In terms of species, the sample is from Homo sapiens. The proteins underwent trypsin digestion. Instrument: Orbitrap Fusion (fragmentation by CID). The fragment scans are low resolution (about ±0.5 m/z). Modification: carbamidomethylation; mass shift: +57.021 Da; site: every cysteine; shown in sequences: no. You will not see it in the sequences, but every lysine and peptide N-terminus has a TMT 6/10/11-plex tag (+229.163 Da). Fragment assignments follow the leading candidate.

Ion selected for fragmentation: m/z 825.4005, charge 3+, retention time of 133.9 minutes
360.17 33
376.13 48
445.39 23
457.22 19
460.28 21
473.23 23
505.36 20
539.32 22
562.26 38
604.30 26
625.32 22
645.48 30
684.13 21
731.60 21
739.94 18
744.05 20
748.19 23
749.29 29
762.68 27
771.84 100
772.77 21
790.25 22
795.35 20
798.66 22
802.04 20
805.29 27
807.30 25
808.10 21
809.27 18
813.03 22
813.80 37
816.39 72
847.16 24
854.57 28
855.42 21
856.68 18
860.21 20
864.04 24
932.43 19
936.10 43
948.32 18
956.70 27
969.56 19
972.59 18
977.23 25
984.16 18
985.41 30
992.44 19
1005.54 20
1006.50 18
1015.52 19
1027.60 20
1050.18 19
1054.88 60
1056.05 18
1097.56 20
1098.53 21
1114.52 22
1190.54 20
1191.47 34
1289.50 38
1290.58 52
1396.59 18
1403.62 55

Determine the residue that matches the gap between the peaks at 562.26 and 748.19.
The spacing of 185.93 matches tryptophan (W), whose residue mass is 186.08.

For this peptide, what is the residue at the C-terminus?
K, lysine.

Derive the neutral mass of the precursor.
Subtract 1.00728 from the m/z and multiply the result by 3: 2473.180 Da.

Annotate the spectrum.
| m/z | ion |
|---|---|
| 376.13 | y1 |
| 936.10 | y14²⁺ |
| 562.26 | y3 |
| 985.41 | b15²⁺ |
| 749.29 | b11²⁺ |
| 956.70 | b14²⁺ |
| 604.30 | b3 |
| 977.23 | y6 |
| 864.04 | b13²⁺ |
| 748.19 | y4 |
| 790.25 | b5 |
| 625.32 | b9²⁺ |
| 505.36 | y2 |
| 1050.18 | b16²⁺ |
| 457.22 | b2 |
| 1396.59 | b10 |

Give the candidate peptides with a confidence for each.
NIFGEESNEFTNDWGEK
Estimated confidence: 99%
Next best: none

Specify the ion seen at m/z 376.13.
At m/z 376.13: y1, corresponding to the last residue (K), charge 1+.

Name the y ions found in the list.
y1, y2, y3, y4, y6 and y14.

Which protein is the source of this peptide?
Inositol polyphosphate 1-phosphatase (INPP1, P49441), residues 75 to 91.